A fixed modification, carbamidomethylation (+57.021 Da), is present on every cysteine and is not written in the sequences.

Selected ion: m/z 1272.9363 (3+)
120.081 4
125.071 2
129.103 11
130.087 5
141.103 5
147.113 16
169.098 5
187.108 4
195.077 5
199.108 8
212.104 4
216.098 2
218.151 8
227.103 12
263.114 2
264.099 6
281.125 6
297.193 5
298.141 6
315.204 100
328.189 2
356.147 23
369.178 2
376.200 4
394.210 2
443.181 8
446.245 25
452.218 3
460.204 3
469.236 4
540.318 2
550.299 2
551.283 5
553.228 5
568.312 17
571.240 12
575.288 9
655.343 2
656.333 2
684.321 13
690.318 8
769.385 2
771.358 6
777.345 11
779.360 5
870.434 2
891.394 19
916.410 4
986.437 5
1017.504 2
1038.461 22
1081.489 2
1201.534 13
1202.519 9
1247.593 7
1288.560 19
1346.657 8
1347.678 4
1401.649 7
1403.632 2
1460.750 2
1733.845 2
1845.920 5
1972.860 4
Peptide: NPSLGVSNTFTEVLDSALPEESQLSYFNSDEMPAK
Estimated confidence: very strong
Molecular formula: C166H254N40O61S
Error: +3.8 ppm
Intensity explained: 86%
Bonds covered: 22 of 34
Protein match: Rab proteins geranylgeranyltransferase component A 2 (CHML, P26374)
Residues: 122-156
Organism: Homo sapiens
Stretches of unproven order: N1-P2, S3-G5, T11-E12, L14-L18, P19-Q23
What each peak is:
immonium F: 120.081
y1-H2O: 129.103
y1-NH3: 130.087
PA-CO internal: 141.103
y1: 147.113
PA internal: 169.098
VS internal: 187.108
b2-NH3: 195.077
PE-CO internal: 199.108
b2: 212.104
NT internal: 216.098
y2: 218.151
PE internal: 227.103
b3-H2O: 281.125
y3-H2O: 297.193
y3: 315.204
VLD internal: 328.189
PEE internal: 356.147
b4-H2O: 394.210
PEES internal: 443.181
y4: 446.245
b5-NH3: 452.218
b5: 469.236
a6: 540.318
b6-H2O: 550.299
b6-NH3: 551.283
b6: 568.312
PEESQ internal: 571.240
y5: 575.288
b7: 655.343
PEESQL internal: 684.321
y6: 690.318
b8: 769.385
y7: 777.345
b9: 870.434
y8: 891.394
y17++: 986.437
b10: 1017.504
y9: 1038.461
y10: 1201.534
b12: 1247.593
y11: 1288.560
b13: 1346.657
y12: 1401.649
b18: 1845.920

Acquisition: Sample origin: Homo sapiens. Digestion: trypsin. Precursors were fragmented using HCD.